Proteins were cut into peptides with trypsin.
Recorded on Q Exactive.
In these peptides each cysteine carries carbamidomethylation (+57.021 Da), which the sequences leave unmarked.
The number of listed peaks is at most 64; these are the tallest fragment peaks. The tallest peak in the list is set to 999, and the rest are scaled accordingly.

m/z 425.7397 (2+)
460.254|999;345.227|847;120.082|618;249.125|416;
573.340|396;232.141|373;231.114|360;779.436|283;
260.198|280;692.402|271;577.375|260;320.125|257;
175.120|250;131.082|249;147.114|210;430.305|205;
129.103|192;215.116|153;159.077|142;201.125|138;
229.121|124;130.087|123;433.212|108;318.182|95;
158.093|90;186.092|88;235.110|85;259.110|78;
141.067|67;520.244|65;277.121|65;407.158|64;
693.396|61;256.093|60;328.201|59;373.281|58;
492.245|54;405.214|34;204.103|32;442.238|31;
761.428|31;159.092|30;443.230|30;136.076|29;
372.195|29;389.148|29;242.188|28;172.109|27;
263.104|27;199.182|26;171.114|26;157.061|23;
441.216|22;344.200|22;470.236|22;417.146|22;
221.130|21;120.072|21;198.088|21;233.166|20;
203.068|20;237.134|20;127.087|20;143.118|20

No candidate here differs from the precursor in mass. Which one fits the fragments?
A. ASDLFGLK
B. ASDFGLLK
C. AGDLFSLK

(B)
Ion types: b and y; matched: 6 for A, 8 for B and 3 for C.

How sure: 99%
Peak labels:
  147.114 y1
  260.198 y2
  373.281 y3
  430.305 y4
  577.375 y5
  692.402 y6
  779.436 y7
  159.077 b2
  129.103 y1-H2O
  130.087 y1-NH3
  242.188 y2-H2O
  761.428 y7-H2O
  141.067 b2-H2O
  256.093 b3-H2O
  131.082 a2
  318.182 FGL internal
  320.125 DFG internal
  407.158 SDFG internal
  433.212 DFGL internal
  120.082 immonium F